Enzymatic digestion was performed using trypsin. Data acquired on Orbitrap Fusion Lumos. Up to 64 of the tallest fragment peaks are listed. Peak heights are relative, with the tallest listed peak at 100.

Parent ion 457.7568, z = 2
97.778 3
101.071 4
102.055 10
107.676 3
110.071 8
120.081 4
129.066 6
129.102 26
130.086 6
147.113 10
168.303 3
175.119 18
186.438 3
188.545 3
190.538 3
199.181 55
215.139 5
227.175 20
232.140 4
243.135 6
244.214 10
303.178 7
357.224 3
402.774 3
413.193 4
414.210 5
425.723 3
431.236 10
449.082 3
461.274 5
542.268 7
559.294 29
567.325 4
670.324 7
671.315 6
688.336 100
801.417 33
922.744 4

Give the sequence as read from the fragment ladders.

The precursor m/z of 457.7568 at charge 2+ translates to a neutral mass of 913.499 Da.

Here is the y series, read from the C-terminus and starting from water plus a proton (19.018):
y1 175.119: +156.101 = R
y2 303.178: +128.059 = Q
y3 431.236: +128.058 = Q
y4 559.294: +128.058 = Q
y5 688.336: +129.042 = E
y6 801.417: +113.081 = L/I
Interval from the last y ion to the full peptide (MH+): 113.09 = L/I

The match is the peptide LLEQQQR. Its calculated mass is 913.498 Da. Caveat: nothing in these steps tells L from I.

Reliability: 0.99
Peak labels:
y1 +R	175.119
y2 +Q	303.178
y3 +Q	431.236
y4 +Q	559.294
y5 +E	688.336
y6 +L	801.417
b2 +LL	227.175
y3-NH3	414.210
y4-NH3	542.268
y5-H2O	670.324
y5-NH3	671.315
a2	199.181
int(LE-CO)	215.139
int(LE)	243.135
imm. Q	101.071
imm. E	102.055